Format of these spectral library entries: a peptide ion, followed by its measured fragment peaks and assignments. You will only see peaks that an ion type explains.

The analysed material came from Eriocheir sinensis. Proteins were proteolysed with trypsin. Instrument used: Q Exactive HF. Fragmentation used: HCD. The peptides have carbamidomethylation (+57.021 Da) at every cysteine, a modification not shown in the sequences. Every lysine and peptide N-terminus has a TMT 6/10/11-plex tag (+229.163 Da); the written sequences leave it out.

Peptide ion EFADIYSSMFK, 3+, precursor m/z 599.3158
- 104.053 : 255 imm M
- 120.081 : 343 imm F
- 136.076 : 999 imm Y
- 230.170 : 304 tag ion
- 376.275 : 658 y1
- 523.344 : 739 y2
- 654.384 : 179 y3
- 692.344 : 984 b4
- 741.415 : 155 y4
- 805.428 : 563 b5
- 828.448 : 157 y5
Confidence: 0.99

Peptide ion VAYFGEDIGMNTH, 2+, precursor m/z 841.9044
- 102.055 : 39 imm E
- 104.053 : 85 imm M
- 110.072 : 692 imm H
- 120.081 : 77 imm F
- 136.076 : 56 imm Y
- 156.077 : 999 y1
- 216.098 : 55 int NT
- 230.170 : 449 tag ion
- 239.114 : 177 y2-H2O
- 257.124 : 277 y2
- 301.243 : 151 a1
- 302.098 : 39 int GED
- 329.238 : 280 b1
- 353.156 : 42 y3-H2O
- 354.140 : 53 y3-NH3
- 371.167 : 129 y3
- 400.275 : 255 b2
- 449.166 : 47 int FGED
- 502.207 : 40 y4
- 535.344 : 46 a3
- 559.229 : 99 y5
- 563.339 : 239 b3
- 672.313 : 71 y6
- 710.407 : 147 b4
- 767.428 : 65 b5
- 832.898 : 63 precursor-H2O²⁺
- 833.394 : 126 precursor-NH3²⁺
- 896.471 : 97 b6
- 1011.497 : 534 b7
- 1124.581 : 94 b8
- 1181.603 : 205 b9
- 1312.645 : 56 b10
- 1426.685 : 72 b11
Confidence: 0.99

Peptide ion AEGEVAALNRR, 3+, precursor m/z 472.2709
- 102.055 : 28 imm E
- 112.087 : 33 imm R-NH3
- 175.119 : 94 y1
- 230.170 : 999 tag ion
- 400.248 : 46 y7²⁺
- 428.236 : 64 y3-NH3
- 487.271 : 41 b3
- 541.321 : 42 y4-NH3
- 588.319 : 36 a4
- 612.358 : 53 y5-NH3
- 616.314 : 174 b4
- 683.394 : 54 y6-NH3
- 715.381 : 66 b5
- 786.418 : 26 b6
Confidence: 0.99